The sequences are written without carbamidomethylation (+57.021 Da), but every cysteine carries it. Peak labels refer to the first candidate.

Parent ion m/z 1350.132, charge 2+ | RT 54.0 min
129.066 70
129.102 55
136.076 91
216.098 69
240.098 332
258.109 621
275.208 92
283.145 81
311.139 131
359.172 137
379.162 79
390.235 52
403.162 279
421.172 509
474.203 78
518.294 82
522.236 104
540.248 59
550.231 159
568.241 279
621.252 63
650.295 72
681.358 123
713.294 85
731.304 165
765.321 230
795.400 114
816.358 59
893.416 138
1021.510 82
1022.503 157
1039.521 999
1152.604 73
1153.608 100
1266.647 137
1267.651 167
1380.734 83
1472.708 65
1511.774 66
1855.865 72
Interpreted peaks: no ion series assigned
Rank 1: none found

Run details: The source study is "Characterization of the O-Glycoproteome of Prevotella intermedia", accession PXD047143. The sample analysed here came from Prevotella intermedia ATCC 25611 = DSM 20706. Recorded for this sample: strain: ATCC 25611. Cleaved with trypsin. Spectra from Orbitrap Fusion Lumos.